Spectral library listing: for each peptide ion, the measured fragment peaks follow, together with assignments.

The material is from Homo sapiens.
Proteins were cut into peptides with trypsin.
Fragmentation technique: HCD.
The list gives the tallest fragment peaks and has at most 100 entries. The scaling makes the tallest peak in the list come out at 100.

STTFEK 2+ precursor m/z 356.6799
115.087 2
116.071 56
120.075 1
120.081 14 immonium F
129.103 20 y1-H2O
129.110 1
130.087 22 y1-NH3
130.094 1
136.076 3
143.082 41
143.092 2
147.113 25 y1
157.097 1
161.092 46 a2
167.082 1
171.077 14 b2-H2O
184.536 1
185.092 3
189.087 24 b2
195.077 2
199.057 1
213.087 2
221.129 28 TF-CO internal
239.017 2
240.135 11
249.124 26 TF internal
258.145 36 y2-H2O
269.460 2
272.124 3 b3-H2O
276.156 36 y2
277.118 8 FE internal
282.145 3
284.009 7
285.010 12
285.823 1
286.010 28
286.155 4
287.008 21
295.153 33
302.518 2
305.018 2
314.149 3
321.154 2
338.668 21
347.674 8 parent-H2O(2+)
359.029 8
360.157 2 TFE-H2O internal
361.710 2
375.083 2
378.166 8 TFE internal
401.182 2
412.718 2
423.224 32 y3
423.472 3
434.486 7
434.734 3
443.195 3
480.247 4
506.260 7 y4-H2O
517.601 3
524.273 100 y4
563.966 3
572.274 7
589.297 3
595.154 2
625.321 19 y5
635.304 7
679.467 2
Match confidence: 99%

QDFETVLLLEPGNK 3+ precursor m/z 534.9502
120.081 9 immonium F
129.102 7 y1-H2O
130.086 1 y1-NH3
147.113 3 y1
155.082 3 PG internal
175.119 1
183.113 2 TV-H2O internal
199.181 13 LL-CO internal
201.124 2 TV internal
208.119 2 y4(2+)
209.093 4
213.087 3
215.139 4
226.082 2 b2-H2O
226.118 3
227.066 1 b2-NH3
227.175 7 LL internal
230.113 2
235.107 3 DF-CO internal
243.131 4
244.092 6 b2
244.130 2 y2-NH3
261.155 6 y2
263.103 3 DF internal
269.124 9 PGN internal
270.105 3
277.119 4 FE internal
283.140 3
287.135 5
296.196 1
299.061 3
301.151 2 y3-NH3
318.177 8 y3
335.135 2
343.161 1
352.163 2
360.155 5 FET-H2O internal
373.151 2 b3-H2O
374.135 3 b3-NH3
378.165 3 FET internal
380.192 2
387.271 1
391.161 5 b3
392.143 4 DFE internal
397.219 7 y4-H2O
398.203 7 y4-NH3
415.230 100 y4
426.198 1
457.174 1
459.222 3
474.196 1
475.181 8
493.191 2 DFET internal
502.194 4 b4-H2O
502.302 3
503.183 3
509.239 1
520.203 5 b4
526.262 19 y5-H2O
526.809 8
527.257 4
544.272 15 y5
568.201 1
574.251 7
585.230 5
586.220 7
592.257 4
603.240 12 b5-H2O
604.233 6
615.384 4
621.251 6 b5
657.254 1
657.358 31 y6
684.293 3
685.280 4
687.328 1
692.323 2 a6
702.309 13 b6-H2O
705.348 3
720.319 10 b6
770.441 19 y7
798.377 1
815.388 6 b7-H2O
833.400 7 b7
843.492 4
883.522 5 y8
Match confidence: 99%

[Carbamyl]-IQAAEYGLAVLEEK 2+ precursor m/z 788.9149
101.072 38 immonium Q
102.056 8 immonium E
110.072 6
120.081 38
129.066 7
129.103 48 a1
130.087 13 y1-NH3
131.118 6
136.076 18 immonium Y
147.113 27 y1
155.081 4
157.097 29 b1
157.134 5
169.134 4
172.109 7 QA-CO internal
174.124 5
175.119 18
183.149 5
186.087 7
187.144 4
196.145 10
200.103 14 QA internal
201.088 11 AE internal
201.124 6
211.145 5
214.155 46
215.139 6 LE-CO internal
224.140 19
225.123 5 LE-H2O internal
226.119 4
240.134 9
242.150 58 GLA internal
243.134 7 LE internal
254.114 4 AAE-H2O internal
257.160 6 a2
258.145 20 y2-H2O
259.141 6
268.129 8 b2-NH3
271.141 9 QAA internal
272.124 4 AAE internal
276.135 6
276.155 25 y2
285.156 100 b2
313.187 12
316.132 4
334.176 5 YGL internal
337.223 9
339.167 5 b3-NH3
341.218 5 GLAV internal
349.151 10
355.234 6
356.193 99 b3
383.156 5
387.188 18 y3-H2O
389.239 8
394.310 8
400.183 12 QAAE internal
405.197 17 y3
412.322 12
423.206 5
427.231 48 b4
430.332 10
448.341 11
513.349 7
516.244 5
518.283 42 y4
534.257 6
556.273 18 b5
561.375 7
579.381 9
586.271 4
589.356 7
597.393 6
605.293 5
615.405 11
617.352 22 y5
629.330 5
633.324 4
639.370 6
688.388 29 y6
701.865 15 y13-H2O(2+)
702.440 4
704.361 4
719.336 6 b6
733.332 6
746.409 4
771.348 10
776.355 11 b7
801.474 12 y7
832.403 7
849.507 4
858.494 49 y8
921.398 7
988.494 13
1021.559 45 y9
1034.479 5
1132.585 5 y10-H2O
1150.599 32 y10
1221.637 32 y11
1292.675 31 y12
Match confidence: 99%